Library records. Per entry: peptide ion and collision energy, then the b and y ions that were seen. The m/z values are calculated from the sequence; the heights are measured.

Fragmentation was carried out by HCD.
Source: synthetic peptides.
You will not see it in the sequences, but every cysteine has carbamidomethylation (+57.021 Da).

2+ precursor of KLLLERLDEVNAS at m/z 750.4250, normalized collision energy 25
177.0870  40 "y2"
242.1863  60 "b2"
291.1299  90 "y3"
355.2704  60 "b3"
390.1983  20 "y4"
468.3544  40 "b4"
491.3082  40 "b8++"
519.2409  20 "y5"
555.8295  130 "b9++"
597.3970  20 "b5"
605.3637  290 "b10++"
662.3852  709 "b11++"
697.9037  999 "b12++"
753.4981  20 "b6"
866.5822  30 "b7"
903.4531  40 "y8"
981.6091  100 "b8"
1032.4956  60 "y9"
1110.6517  80 "b9"
1145.5797  80 "y10"
1209.7201  160 "b10"
1258.6637  130 "y11"
1323.7631  30 "b11"
1371.7478  60 "y12"

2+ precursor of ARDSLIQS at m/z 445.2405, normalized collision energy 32
106.0499  110 "y1"
228.1455  20 "b2"
234.1084  80 "y2"
343.1725  30 "b3"
430.2045  110 "b4"
543.2885  999 "b5"
656.3726  649 "b6"
784.4312  60 "b7"

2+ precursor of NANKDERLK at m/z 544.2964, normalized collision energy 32
147.1128  340 "y1"
186.0873  609 "b2"
260.1969  380 "y2"
272.1297  20 "b5++"
300.1302  130 "b3"
394.7349  140 "y6++"
414.7016  180 "b7++"
416.2980  160 "y3"
428.2252  50 "b4"
451.7563  909 "y7++"
471.2436  80 "b8++"
487.2749  709 "y8++"
543.2521  300 "b5"
545.3406  949 "y4"
660.3675  999 "y5"
788.4625  539 "y6"
828.3959  70 "b7"
902.5054  749 "y7"
941.4799  40 "b8"
973.5425  60 "y8"

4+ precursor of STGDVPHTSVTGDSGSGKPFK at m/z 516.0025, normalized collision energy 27
147.1128  50 "y1"
189.0870  280 "b2"
332.1949  30 "y6++"
360.7056  50 "y7++"
361.1354  10 "b4"
391.2340  90 "y3"
404.2216  180 "y8++"
461.7351  40 "y9++"
490.2458  70 "y10++"
502.2512  60 "y15+++"
534.6021  330 "y16+++"
540.7697  100 "y11++"
567.6249  160 "y17+++"
576.3504  70 "y5"
590.3038  40 "y12++"
605.9672  60 "y18+++"
624.9744  999 "y19+++"
633.8199  60 "y13++"
658.6570  120 "y20+++"
663.3824  70 "y6"
684.3437  90 "y14++"
720.4039  120 "y7"
752.8732  60 "y15++"
795.3632  50 "b8"
801.3995  320 "y16++"
807.4359  100 "y8"
882.3952  10 "b9"
922.4629  30 "y9"
979.4843  50 "y10"
1080.5320  30 "y11"

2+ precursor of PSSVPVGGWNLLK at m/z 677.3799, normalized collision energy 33
147.1128  100 "y1"
185.0921  130 "b2"
260.1969  40 "y2"
272.1241  280 "b3"
371.1925  150 "b4"
468.2453  20 "b5"
487.3239  40 "y4"
492.2873  100 "y9++"
541.8215  20 "y10++"
567.3137  20 "b6"
585.3375  10 "y11++"
673.4032  20 "y5"
730.4246  30 "y6"
787.4461  150 "y7"
886.5145  50 "y8"
981.4789  20 "b10"
983.5673  999 "y9"
1082.6357  40 "y10"
1094.5629  20 "b11"
1169.6677  80 "y11"
1256.6997  60 "y12"

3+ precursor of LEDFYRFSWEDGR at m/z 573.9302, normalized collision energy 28
232.1404  110 "y2"
243.1339  140 "b2"
347.1674  30 "y3"
358.1609  40 "b3"
476.2100  30 "y4"
526.7490  20 "y8++"
608.2807  80 "y9++"
662.2892  30 "y5"
681.8149  170 "y10++"
739.3284  999 "y11++"
749.3213  10 "y6"
803.8497  440 "y12++"
896.3897  10 "y7"

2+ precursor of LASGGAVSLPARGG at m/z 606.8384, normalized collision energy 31
133.0608  30 "y2"
185.1284  270 "b2"
272.1605  80 "b3"
289.1619  20 "y3"
329.1819  20 "b4"
360.1990  20 "y4"
386.2034  50 "b5"
457.2518  699 "y5"
514.7778  30 "y12++"
556.3090  60 "b7"
569.3224  20 "b13++"
570.3358  200 "y6"
643.3409  20 "b8"
657.3679  999 "y7"
756.4363  509 "y8"
827.4734  140 "y9"
884.4948  170 "y10"
941.5163  190 "y11"
1028.5483  380 "y12"
1099.5854  70 "y13"